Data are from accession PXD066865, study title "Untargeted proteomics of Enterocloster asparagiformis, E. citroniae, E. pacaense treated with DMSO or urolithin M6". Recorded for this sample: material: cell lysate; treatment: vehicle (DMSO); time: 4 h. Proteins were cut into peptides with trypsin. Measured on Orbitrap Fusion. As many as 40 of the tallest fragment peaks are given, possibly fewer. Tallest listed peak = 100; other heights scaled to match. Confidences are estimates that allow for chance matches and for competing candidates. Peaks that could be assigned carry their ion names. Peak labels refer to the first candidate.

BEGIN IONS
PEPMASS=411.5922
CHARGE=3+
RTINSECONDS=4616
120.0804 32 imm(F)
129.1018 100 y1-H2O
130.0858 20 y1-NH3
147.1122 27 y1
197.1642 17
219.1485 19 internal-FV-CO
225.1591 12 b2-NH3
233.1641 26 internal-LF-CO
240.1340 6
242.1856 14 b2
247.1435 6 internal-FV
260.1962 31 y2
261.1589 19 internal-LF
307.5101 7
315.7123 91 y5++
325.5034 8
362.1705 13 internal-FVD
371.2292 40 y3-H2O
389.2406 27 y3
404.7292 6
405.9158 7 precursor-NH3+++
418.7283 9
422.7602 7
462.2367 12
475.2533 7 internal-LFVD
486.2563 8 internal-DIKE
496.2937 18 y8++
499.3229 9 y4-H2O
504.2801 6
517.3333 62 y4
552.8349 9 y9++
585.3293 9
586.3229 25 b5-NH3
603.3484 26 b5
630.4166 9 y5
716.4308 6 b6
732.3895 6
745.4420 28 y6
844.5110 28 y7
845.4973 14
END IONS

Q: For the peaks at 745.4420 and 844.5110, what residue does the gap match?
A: The spacing of 99.0690 matches valine (V), whose residue mass is 99.0684.

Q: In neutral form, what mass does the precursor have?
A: 1231.755 Da. Working: subtract the proton mass 1.00728 from the m/z, then multiply by 3.

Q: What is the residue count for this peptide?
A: 10 residues.

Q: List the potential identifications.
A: KLFVDIKEIK
How sure: firm, 99%

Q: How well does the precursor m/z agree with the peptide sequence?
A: By calculation the m/z is 411.5919, which means an error of +0.6 ppm.

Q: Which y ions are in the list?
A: y1, y2, y3, y4, y5, y6, y7, y8 and y9.

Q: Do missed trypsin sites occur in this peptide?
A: Number missed: 2, directly after K1 and K7.